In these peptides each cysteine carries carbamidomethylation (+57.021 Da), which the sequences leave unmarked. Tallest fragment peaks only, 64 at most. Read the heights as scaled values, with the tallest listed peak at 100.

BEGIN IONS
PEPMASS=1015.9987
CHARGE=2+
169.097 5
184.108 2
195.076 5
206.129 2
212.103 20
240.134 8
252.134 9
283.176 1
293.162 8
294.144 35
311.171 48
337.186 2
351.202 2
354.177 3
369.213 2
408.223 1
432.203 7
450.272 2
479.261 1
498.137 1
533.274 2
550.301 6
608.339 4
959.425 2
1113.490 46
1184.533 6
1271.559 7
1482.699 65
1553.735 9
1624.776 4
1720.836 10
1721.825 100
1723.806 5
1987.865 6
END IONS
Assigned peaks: 432.20 y3 +PCR; 959.43 y8; 1113.49 y10 +PG; 1184.53 y11 +A; 1271.56 y12 +S; 1720.84 y17; 212.10 b2 +NP; 311.17 b3 +V; 408.22 b4 +P; 479.26 b5 +A; 550.30 b6 +A; 195.08 b2-NH3; 293.16 b3-H2O; 294.14 b3-NH3; 533.27 b6-NH3; 184.11 a2; 283.18 a3; 169.10 internal PA; 240.13 internal PAA; 252.13 internal PGP; 337.19 internal PAAP; 369.21 internal APLS; 450.27 internal PAAPL
Top candidate: NPVPAAPLSAPGPCAAQPCR
Probability: 0.99
Runners-up: nothing close
Theoretical neutral mass: 2029.9826 Da
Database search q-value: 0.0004
Taxon: Homo sapiens
Precursor neutral mass: 2029.983 Da
Specificity: one end was not made by the enzyme

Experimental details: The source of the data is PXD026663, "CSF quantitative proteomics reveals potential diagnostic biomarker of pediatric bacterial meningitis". Biological source: Homo sapiens. Conditions of this sample: material: cerebrospinal fluid. Proteolytic enzyme: trypsin. Mass spectrometer: Q Exactive. Processing: isotope clusters collapsed and converted to charge 1; other peaks left as measured.